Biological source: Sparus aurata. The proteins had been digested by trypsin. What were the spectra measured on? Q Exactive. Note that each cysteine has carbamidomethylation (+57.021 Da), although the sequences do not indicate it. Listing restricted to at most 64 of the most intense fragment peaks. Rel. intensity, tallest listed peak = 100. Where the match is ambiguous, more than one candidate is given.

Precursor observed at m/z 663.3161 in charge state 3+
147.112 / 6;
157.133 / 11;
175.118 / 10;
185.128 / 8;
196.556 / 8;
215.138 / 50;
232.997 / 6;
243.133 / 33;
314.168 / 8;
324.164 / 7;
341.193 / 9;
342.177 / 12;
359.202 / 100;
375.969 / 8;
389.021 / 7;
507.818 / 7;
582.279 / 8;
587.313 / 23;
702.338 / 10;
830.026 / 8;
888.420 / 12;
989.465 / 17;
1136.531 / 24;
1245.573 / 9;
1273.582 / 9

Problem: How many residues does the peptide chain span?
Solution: 16 residues.

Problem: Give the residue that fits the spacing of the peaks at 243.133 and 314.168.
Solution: The gap equals 71.035 and corresponds to alanine (A), which has a residue mass of 71.037.

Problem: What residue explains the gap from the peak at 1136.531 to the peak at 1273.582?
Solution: The gap equals 137.051 and corresponds to histidine (H), which has a residue mass of 137.059.

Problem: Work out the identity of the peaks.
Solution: 175.12 -> y1 | 359.20 -> y3 | 587.31 -> y5 | 702.34 -> y6 | 888.42 -> y7 | 989.47 -> y8 | 1136.53 -> y9 | 1273.58 -> y10 | 243.13 -> b2 | 314.17 -> b3 | 341.19 -> y3-H2O | 342.18 -> y3-NH3 | 215.14 -> a2 | 157.13 -> int. AL-CO | 185.13 -> int. AL

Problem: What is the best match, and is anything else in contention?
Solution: LEALQCHFTWDLDPSR (0.99)

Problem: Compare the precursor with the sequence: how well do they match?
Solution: +0.3 ppm, based on a calculated m/z of 663.3159.